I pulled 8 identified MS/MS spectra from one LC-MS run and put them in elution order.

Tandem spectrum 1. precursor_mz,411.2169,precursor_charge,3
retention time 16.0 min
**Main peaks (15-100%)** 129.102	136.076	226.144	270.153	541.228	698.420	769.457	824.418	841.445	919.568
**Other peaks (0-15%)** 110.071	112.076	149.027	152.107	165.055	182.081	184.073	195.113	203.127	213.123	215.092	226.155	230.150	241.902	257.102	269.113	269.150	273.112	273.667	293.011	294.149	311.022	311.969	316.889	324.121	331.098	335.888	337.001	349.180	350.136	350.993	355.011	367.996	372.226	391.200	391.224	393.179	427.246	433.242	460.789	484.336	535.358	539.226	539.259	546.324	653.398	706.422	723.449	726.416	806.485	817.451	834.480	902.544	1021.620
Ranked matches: {"RRHLYDPKM[Oxidation]": 0.90}
Chemical formula: C53H86N18O14S
Mass error: -0.2 ppm
Explained intensity: 33%
From protein: Calponin-3 (CNN3, Q15417)
Matched peaks: Imm-H at 110.071, Imm-Y at 136.076, y2-CH4SO at 230.150, b4-NH3(2+) at 273.667, y2 at 294.149, y3 at 391.200, b3-NH3 at 433.242, b4-NH3 at 546.324, a5 at 698.420, b5 at 726.416, b6-NH3 at 824.418, b6 at 841.445

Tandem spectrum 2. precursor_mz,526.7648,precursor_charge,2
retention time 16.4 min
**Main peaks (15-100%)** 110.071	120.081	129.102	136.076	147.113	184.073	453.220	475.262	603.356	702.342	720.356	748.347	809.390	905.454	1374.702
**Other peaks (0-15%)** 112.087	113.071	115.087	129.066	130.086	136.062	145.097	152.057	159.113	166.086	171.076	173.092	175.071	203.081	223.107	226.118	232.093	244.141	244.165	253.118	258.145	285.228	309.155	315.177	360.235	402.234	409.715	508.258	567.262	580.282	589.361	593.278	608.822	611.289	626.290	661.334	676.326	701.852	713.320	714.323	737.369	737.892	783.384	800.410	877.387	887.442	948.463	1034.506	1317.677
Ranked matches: {"SRTQNGRSF": 0.90}
Chemical formula: C42H69N17O15
Mass error: -0.8 ppm
Explained intensity: 15%
From protein: Arachidonate 5-lipoxygenase-activating protein (ALOX5AP, P20292)
Matched peaks: Imm-R-NH3 at 112.087, Imm-F at 120.081, y1 at 166.086, b2 at 244.141, y2 at 253.118, y5 at 580.282, b7-NH3 at 783.384, b7 at 800.410, y7 at 809.390, b8 at 887.442, y8-NH3 at 948.463

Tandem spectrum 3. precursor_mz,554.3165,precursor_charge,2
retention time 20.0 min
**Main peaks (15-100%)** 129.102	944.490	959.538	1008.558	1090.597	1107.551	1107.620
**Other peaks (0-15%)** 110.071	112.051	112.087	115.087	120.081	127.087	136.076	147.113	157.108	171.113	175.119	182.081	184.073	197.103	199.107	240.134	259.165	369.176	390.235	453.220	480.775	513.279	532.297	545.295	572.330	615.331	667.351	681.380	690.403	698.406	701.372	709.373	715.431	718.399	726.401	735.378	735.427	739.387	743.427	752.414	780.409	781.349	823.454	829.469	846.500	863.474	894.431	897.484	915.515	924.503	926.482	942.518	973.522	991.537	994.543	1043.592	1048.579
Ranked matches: {"RRYLEKSGV": 0.85}
Chemical formula: C48H82N16O14
Mass error: -1.1 ppm
Explained intensity: 32%
From protein: c-Myc-binding protein (MYCBP, Q99417)
Matched peaks: Imm-R-NH3 at 112.087, Imm-Y at 136.076, y4 at 390.235, b4-NH3 at 572.330, y6-NH3 at 615.331, a5 at 690.403, b5-NH3 at 701.372, b5 at 718.399, b6-NH3 at 829.469, b6 at 846.500, b7-H2O at 915.515, b8-NH3 at 973.522, precursor at 1107.620

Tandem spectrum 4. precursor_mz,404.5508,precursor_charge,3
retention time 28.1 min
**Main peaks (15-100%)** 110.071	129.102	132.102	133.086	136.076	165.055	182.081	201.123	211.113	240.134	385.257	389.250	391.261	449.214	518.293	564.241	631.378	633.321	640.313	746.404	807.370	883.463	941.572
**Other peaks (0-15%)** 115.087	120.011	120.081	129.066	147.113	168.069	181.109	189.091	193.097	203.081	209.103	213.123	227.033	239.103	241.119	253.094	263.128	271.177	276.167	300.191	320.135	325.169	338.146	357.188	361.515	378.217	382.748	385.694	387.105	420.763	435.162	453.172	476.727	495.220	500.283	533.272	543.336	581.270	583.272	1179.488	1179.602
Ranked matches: {"KEAHDIETRL": 0.99}
Chemical formula: C51H86N16O18
Mass error: -0.0 ppm
Explained intensity: 43%
From protein: PX domain-containing protein 1 (PXDC1, Q5TGL8)
Matched peaks: Imm-H at 110.071, y1 at 132.102, b2-H2O at 240.134, b2-NH3 at 241.119, y2-NH3 at 271.177, internal EAH-H2O at 320.135, internal EAH at 338.146, y3 at 389.250, b4-NH3 at 449.214, internal EAHD at 453.172, internal HDIE at 495.220, y4-H2O at 500.283, y4 at 518.293, y9-H2O(2+) at 533.272, b5-NH3 at 564.241, b5 at 581.270, y5 at 631.378, y6 at 746.404, y7 at 883.463

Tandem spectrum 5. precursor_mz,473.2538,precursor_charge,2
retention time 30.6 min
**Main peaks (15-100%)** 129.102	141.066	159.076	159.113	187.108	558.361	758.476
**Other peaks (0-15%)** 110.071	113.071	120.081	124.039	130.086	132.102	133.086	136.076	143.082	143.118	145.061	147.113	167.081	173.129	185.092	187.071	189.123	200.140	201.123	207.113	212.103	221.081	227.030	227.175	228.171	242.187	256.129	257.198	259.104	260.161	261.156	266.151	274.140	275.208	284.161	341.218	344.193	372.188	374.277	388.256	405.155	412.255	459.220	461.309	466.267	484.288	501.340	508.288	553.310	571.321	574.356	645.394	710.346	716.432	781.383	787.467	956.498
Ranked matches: {"GESGNIKAGL": 0.90}
Chemical formula: C39H68N12O15
Mass error: +0.4 ppm
Explained intensity: 13%
From protein: Serine/Arginine-related protein 53 (RSRC1, Q96IZ7)
Matched peaks: y1 at 132.102, a2 at 159.076, b2 at 187.071, y2 at 189.123, y3 at 260.161, y4 at 388.256, y5 at 501.340
Looks chimeric with: SVSLPSVKK (2+, m/z 472.79): y1 at 147.113, b2 at 187.108, b3 at 274.140, y2 at 275.208, y3 at 374.277, y4 at 461.309, y5 at 558.361, y7 at 758.476

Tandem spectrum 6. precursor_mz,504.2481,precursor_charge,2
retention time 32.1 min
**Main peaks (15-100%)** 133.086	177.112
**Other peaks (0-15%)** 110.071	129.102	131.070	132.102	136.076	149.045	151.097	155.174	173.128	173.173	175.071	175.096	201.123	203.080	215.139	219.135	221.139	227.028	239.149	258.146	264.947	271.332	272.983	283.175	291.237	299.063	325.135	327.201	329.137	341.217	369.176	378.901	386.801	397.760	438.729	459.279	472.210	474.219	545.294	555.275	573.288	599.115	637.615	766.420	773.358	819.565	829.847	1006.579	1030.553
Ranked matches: {"KEESVESSL": 0.90}
Chemical formula: C41H70N10O19
Mass error: -0.2 ppm
Explained intensity: 10%
From protein: E3 ubiquitin-protein ligase Mdm2 (MDM2, Q00987)
Matched peaks: y1 at 132.102, y2-H2O at 201.123, y2 at 219.135, b2 at 258.146, b3-H2O at 369.176, b4 at 474.219, a5 at 545.294, b5-H2O at 555.275, b5 at 573.288

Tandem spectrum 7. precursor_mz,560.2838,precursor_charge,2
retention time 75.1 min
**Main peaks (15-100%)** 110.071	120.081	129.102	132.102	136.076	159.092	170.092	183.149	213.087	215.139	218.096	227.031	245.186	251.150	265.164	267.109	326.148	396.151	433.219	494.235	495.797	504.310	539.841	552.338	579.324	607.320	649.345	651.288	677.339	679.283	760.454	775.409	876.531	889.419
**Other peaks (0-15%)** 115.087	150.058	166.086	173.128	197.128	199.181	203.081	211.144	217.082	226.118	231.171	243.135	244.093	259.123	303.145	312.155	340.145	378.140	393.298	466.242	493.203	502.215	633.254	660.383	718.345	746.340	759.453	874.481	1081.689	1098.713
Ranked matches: {"KEEDMLELL": 0.90}
Chemical formula: C48H82N10O18S
Mass error: +0.1 ppm
Explained intensity: 9%
From protein: General transcription factor IIE subunit 1 (GTF2E1, P29083)
Matched peaks: y1 at 132.102, y2 at 245.186, b4 at 502.215, b5 at 633.254, a6 at 718.345, b6 at 746.340

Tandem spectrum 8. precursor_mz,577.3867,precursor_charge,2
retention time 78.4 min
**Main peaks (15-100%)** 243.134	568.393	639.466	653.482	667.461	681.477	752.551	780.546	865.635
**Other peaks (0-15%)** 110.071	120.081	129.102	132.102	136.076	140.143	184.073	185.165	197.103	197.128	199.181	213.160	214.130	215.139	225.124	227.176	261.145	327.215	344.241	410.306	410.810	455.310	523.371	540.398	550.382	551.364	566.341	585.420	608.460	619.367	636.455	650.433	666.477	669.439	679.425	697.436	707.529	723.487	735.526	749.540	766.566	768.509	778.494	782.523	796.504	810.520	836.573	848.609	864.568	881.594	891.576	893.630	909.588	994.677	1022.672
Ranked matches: {"GRLKLVLLEL": 0.99}
Chemical formula: C54H100N14O13
Mass error: -0.5 ppm
Explained intensity: 60%
From protein: 26S proteasome non-ATPase regulatory subunit 8 (PSMD8, P48556)
Matched peaks: y1 at 132.102, b2-NH3 at 197.103, b2 at 214.130, y2-H2O at 243.134, y2 at 261.145, b3 at 327.215, b4 at 455.310, a5 at 540.398, b5-H2O at 550.382, b5-NH3 at 551.364, b5 at 568.393, a6 at 639.466, b6-NH3 at 650.433, b6 at 667.461, a7 at 752.551, b7 at 780.546, a8 at 865.635, b8 at 893.630, a9 at 994.677, b9 at 1022.672

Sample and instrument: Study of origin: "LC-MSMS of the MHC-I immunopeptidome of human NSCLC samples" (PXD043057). Sample species: Homo sapiens. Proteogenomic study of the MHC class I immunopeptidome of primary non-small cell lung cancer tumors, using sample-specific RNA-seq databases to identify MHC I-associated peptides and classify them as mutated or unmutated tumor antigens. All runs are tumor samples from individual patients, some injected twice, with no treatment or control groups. Frozen tumor tissue homogenized in CHAPS lysis buffer; MHC I complexes immunoprecipitated with W6/32 antibody beads, acid-eluted, peptides desalted on C18 stage tips; label-free nanoLC-MS/MS (C18, positive mode) on Q Exactive HF or Orbitrap Exploris 480. Experimental condition: material: lung tumor tissue; clinical group: non-small cell lung carcinoma; extract: MHC class I immunoprecipitation (W6/32), eluted peptides. Digestion enzyme: none used.